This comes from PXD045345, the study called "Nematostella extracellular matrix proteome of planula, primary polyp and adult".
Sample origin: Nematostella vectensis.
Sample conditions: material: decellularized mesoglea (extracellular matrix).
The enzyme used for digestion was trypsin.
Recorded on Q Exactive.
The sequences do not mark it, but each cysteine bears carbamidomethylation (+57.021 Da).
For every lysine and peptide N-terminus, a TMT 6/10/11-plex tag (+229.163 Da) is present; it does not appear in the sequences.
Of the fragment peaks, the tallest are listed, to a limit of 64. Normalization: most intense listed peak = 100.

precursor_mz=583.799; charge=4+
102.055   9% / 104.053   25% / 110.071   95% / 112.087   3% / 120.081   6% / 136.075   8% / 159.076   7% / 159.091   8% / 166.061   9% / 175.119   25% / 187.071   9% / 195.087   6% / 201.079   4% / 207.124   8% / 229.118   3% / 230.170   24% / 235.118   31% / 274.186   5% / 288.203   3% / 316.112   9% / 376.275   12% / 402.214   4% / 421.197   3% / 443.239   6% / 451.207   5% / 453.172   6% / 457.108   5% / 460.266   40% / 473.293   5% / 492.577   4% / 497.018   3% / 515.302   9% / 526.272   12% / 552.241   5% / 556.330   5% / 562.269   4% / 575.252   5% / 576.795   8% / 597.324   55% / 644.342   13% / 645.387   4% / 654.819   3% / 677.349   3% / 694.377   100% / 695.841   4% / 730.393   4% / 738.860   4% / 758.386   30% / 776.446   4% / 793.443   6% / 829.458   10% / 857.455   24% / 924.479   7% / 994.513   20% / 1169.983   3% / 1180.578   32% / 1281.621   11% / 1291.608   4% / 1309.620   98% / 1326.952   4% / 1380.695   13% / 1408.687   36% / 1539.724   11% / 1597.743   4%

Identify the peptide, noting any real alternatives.
DGLENVHGEEVMVPHWVR
Conf.: almost certain, 99%
Other candidates: -

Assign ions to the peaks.
y1 175.119, y2 274.186, y3 460.266, y4 597.324, y5 694.377, y6 793.443, y7 924.479, y9++ 576.795, y12+++ 492.577, b2 402.214, b3 515.302, b4 644.342, b5 758.386, b6 857.455, b7 994.513, b8++ 526.272, b9 1180.578, b10 1309.620, b11 1408.687, b12 1539.724, y3-NH3 443.239, y5-NH3 677.349, b10-H2O 1291.608, b11-H2O++ 695.841, a5 730.393, a6 829.458, a10 1281.621, a11 1380.695, GE-CO internal 159.076, GE internal 187.071, HG internal 195.087, PH-CO internal 207.124, EV internal 229.118, PH internal 235.118, GEE internal 316.112, PHW internal 421.197, HGEE internal 453.172, immonium E 102.055, immonium M 104.053, immonium H 110.071, immonium R-NH3 112.087, immonium W 159.091, whole tag 230.170

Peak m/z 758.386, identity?
The peak at m/z 758.386 comes from b5, that is, the first 5 residues (DGLEN), charge 1+.

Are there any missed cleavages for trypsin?
Missed cleavages: none.

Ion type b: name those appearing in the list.
b2, b3, b4, b5, b6, b7, b8, b9, b10, b11 and b12.